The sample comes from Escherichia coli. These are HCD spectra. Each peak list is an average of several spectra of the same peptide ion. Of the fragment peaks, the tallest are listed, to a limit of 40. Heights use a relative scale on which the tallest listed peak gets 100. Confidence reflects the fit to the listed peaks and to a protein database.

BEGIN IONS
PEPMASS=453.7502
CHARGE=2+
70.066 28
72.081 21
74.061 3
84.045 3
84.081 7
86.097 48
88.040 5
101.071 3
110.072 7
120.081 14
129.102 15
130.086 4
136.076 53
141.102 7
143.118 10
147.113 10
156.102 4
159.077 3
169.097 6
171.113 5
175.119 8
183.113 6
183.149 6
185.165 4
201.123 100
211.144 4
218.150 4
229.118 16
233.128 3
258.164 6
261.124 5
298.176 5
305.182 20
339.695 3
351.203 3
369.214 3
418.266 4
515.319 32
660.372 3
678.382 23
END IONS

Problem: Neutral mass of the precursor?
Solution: 905.486 Da, the result of (m/z minus 1.00728) times 2.

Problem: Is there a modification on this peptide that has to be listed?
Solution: No, none.

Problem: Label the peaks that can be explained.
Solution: 147.113 (y1 +K), 218.150 (y2 +A), 305.182 (y3 +S), 418.266 (y4 +I), 515.319 (y5 +P), 258.164 (y5^2), 678.382 (y6 +Y), 339.695 (y6^2), 229.118 (b2 +DI), 129.102 (y1-H2O), 130.086 (y1-NH3), 660.372 (y6-H2O), 88.040 (a1), 201.123 (a2), 159.077 (int. SA), 183.149 (int. PI-CO), 211.144 (int. PI), 233.128 (int. YP-CO), 261.124 (int. YP), 298.176 (int. PIS), 369.214 (int. PISA), 70.066 (immonium P), 84.081 (immonium K-NH3), 86.097 (immonium L/I), 136.076 (immonium Y)

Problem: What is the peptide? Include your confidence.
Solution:
1. DIYPISAK	0.99

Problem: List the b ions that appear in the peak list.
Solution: b2.